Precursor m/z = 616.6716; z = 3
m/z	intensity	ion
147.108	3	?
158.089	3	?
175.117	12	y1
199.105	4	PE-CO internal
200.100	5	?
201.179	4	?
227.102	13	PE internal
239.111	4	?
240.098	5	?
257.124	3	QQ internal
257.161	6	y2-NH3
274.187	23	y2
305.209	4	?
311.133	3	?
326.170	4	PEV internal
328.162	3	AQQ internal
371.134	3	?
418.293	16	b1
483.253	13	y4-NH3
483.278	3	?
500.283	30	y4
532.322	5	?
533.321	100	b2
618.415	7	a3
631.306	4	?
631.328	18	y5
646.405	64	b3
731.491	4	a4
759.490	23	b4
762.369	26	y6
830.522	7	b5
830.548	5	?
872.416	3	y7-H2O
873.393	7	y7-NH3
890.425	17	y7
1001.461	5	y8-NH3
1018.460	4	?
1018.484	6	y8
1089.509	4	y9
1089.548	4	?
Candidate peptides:
  [iTRAQ8plex]-LDLIAQQMMPEVR: 0.99
Elemental formula: C73[13C]7H138N21[15N]O23S2
Calculated mass: 1846.9952 Da
Error: -1.2 ppm
Intensity explained: 87%
Bonds covered: 11 of 12
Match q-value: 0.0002
Protein's organism: Felis catus

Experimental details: The origin of the sample is Felis catus. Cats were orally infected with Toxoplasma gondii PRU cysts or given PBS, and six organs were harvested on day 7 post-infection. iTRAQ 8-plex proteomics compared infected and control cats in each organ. Conditions of this sample: time: 7 days post-infection. Digestion protease: trypsin. Spectra were acquired on TripleTOF 5600.